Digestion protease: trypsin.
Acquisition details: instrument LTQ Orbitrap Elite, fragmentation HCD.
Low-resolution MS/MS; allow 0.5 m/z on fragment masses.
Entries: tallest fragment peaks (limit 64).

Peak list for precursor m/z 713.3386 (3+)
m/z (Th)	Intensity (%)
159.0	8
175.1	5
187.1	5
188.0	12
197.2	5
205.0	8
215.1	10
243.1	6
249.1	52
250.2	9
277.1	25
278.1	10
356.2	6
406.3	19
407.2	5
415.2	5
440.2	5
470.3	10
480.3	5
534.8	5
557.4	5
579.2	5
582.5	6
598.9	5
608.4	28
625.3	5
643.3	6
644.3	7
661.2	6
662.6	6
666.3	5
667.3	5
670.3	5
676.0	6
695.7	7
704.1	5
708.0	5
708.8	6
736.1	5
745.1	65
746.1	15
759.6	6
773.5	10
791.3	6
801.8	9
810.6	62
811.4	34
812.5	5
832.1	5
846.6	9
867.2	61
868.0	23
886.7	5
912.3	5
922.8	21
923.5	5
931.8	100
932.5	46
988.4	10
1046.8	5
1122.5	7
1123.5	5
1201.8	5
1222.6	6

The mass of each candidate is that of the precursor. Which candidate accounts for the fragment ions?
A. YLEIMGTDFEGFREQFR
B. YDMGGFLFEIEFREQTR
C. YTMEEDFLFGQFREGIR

YLEIMGTDFEGFREQFR, choice A. For the b and y ions, the match counts are 14 for A, 4 for B and 3 for C.

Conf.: 0.99
Fragment annotation:
m/z 175.1: y1
m/z 249.1: a2
m/z 277.1: b2
m/z 406.3: b3
m/z 407.2: b3 13C
m/z 470.3: y7++
m/z 579.2: y4
m/z 608.4: y9++
m/z 745.1: y12++
m/z 801.8: y13-H2O++ or y13-NH3++
m/z 810.6: y13++
m/z 867.2: y14++
m/z 923.5: b8
m/z 931.8: y15++
m/z 988.4: y16++